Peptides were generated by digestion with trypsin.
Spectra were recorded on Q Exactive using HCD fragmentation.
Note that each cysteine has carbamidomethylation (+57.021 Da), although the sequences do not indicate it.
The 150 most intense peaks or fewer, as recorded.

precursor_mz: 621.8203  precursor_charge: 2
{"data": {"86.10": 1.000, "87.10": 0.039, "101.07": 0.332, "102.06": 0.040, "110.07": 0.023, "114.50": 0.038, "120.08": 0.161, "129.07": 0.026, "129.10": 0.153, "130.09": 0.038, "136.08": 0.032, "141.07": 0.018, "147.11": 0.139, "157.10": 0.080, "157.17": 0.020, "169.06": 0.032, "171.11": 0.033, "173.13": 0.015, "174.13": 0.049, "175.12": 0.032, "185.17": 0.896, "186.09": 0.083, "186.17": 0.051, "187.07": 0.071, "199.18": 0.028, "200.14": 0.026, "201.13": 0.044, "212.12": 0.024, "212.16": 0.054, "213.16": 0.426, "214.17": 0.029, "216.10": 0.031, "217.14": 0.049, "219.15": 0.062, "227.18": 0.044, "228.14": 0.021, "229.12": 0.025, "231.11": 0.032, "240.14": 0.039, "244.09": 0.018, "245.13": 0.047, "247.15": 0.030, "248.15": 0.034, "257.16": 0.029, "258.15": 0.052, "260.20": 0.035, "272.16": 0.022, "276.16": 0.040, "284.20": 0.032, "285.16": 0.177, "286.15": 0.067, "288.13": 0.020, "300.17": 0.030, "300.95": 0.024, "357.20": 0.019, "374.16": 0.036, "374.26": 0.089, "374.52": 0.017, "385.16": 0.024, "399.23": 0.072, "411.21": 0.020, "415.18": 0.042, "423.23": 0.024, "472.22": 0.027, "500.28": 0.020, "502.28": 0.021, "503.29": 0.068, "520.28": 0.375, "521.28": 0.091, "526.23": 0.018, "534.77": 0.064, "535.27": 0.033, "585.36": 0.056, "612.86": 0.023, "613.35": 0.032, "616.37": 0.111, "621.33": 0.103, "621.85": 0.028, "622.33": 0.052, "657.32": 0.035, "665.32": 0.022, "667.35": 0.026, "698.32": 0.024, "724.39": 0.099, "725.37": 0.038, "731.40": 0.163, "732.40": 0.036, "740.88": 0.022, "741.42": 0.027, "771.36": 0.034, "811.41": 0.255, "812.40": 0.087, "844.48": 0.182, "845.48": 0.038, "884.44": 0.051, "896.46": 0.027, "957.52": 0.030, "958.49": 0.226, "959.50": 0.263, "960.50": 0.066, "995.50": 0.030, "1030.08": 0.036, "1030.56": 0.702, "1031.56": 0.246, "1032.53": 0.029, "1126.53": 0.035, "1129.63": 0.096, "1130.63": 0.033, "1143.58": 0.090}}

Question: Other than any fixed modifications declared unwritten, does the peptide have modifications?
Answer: No reportable modification.

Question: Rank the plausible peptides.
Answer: VGQFSGFPFEK
Confidence in the match: 99%

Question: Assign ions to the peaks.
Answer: 147.11 (y1) | 276.16 (y2) | 423.23 (y3) | 520.28 (y4) | 667.35 (y5) | 811.41 (y7) | 958.49 (y8) | 157.10 (b2) | 285.16 (b3) | 130.09 (y1-17) | 258.15 (y2-18) | 534.77 (y9-18^2) | 1126.53 (y10-17) | 129.10 (a2) | 257.16 (a3) | 101.07 (imm. Q) | 102.06 (imm. E) | 120.08 (imm. F) | 535.27 (y9-18^2 M+1)

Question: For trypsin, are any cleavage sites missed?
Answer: No missed sites.

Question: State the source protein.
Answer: Protein DEK (DEK, P35659), residues 127 to 137.

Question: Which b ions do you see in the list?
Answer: b2 and b3.